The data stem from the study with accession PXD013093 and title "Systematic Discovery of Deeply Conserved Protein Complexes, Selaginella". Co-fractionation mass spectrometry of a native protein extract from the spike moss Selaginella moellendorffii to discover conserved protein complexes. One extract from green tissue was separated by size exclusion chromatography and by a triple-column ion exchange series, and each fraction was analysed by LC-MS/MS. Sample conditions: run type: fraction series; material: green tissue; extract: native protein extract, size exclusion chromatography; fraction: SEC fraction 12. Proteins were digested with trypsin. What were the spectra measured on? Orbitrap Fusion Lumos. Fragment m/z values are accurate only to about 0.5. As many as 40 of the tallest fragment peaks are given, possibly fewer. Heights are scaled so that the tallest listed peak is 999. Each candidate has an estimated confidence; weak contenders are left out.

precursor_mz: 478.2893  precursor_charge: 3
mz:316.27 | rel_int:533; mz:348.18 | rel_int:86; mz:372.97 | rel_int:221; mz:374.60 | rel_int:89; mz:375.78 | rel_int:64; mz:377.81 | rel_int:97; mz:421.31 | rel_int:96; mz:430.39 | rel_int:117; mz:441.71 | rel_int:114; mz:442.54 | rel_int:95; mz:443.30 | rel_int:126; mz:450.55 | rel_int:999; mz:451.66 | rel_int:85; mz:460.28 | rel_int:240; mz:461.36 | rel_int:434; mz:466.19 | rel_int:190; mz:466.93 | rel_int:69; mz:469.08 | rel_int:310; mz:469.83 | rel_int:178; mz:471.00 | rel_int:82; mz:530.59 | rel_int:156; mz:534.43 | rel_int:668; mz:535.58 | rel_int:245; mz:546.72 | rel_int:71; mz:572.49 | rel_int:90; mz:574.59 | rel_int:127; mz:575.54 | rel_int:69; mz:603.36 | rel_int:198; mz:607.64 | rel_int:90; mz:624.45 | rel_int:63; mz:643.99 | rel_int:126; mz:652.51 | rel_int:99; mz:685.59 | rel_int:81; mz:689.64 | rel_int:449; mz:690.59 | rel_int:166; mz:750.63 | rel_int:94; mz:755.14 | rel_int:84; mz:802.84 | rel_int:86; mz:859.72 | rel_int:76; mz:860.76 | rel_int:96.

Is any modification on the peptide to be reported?
No, there is none to report.

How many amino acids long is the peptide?
Residues: 13.

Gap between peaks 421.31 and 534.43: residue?
The spacing of 113.12 matches leucine or isoleucine (L/I), whose residue mass is 113.08.

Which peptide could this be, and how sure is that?
HIGLLPLDISQVK
Confidence: very strong
Other possibilities: none found

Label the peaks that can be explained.
y4 = 461.36, y6 = 689.64, y8++ = 450.55, b4 = 421.31, b5 = 534.43, b6++ = 316.27, b7++ = 372.97, b8 = 859.72, b8++ = 430.39, b10++ = 530.59, b12++ = 643.99, y4-H2O = 443.30, b5 isotope = 535.58, y6 isotope = 690.59

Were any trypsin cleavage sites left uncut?
No.

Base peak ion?
It is y8++ at m/z 450.55: the last 8 residues (PLDISQVK), charge 2+.

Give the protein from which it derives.
DUF7906 domain-containing protein (SELMODRAFT_146248, D8RDT6), residues 547 to 559; it is shared, with other genes numbering 1.

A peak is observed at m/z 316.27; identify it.
m/z 316.27 represents b6++, namely the first 6 residues (HIGLLP), charge 2+.